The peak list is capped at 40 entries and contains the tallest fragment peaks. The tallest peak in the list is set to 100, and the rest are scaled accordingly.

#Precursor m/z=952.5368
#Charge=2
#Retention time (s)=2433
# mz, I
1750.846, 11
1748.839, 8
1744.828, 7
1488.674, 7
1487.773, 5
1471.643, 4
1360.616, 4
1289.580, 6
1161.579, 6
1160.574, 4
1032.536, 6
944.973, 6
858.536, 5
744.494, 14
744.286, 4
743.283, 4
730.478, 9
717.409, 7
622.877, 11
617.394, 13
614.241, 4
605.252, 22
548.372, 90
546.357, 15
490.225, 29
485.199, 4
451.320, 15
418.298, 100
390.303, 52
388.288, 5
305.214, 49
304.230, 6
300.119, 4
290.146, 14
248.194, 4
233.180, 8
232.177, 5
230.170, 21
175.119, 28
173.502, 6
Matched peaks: y1 +K(+304.21) at 451.320 | y2 +P at 548.372 | y4 +PV at 744.494 | b1 +(+304.21)-I at 418.298 | b4 +PSD at 717.409 | b8 at 1160.574 | a1 at 390.303 | int PSD at 300.119 | int PSDNA at 485.199 | int PSDNAE at 614.241 | tag ion at 305.214 | b8 13C at 1161.579
Best match: (+304.21)-IPSDNAEEPVPK(+304.21) (90%)
Mods: a TMTpro tag on the N-terminus and a TMTpro tag on K12; Precursor mass error: +2.2 ppm; Share of listed intensity explained: 56%; Bond coverage: 5 of 11; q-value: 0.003; Protein match: Activity-dependent neuroprotector homeobox protein (Adnp, Q9JKL8); Protein positions: 903-914; Taxon: Rattus norvegicus; Order not fixed by the main ion series: P2-D4, N5-E8, P9-V10
Probably co-isolated: (+304.21)-IQALQQQADDAEDR (2+), giving y1 at 175.119 | y2 at 290.146 | y4 at 490.225 | b2 at 546.357 | y5 at 605.252 | b3 at 617.394 | b4 at 730.478 | b5 at 858.536

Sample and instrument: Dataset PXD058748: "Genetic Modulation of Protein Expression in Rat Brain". Sample species: Rattus norvegicus. Sample details: material: whole brain. The digesting enzyme was trypsin. The mass spectrometer used was Orbitrap Fusion, with HCD as the fragmentation method.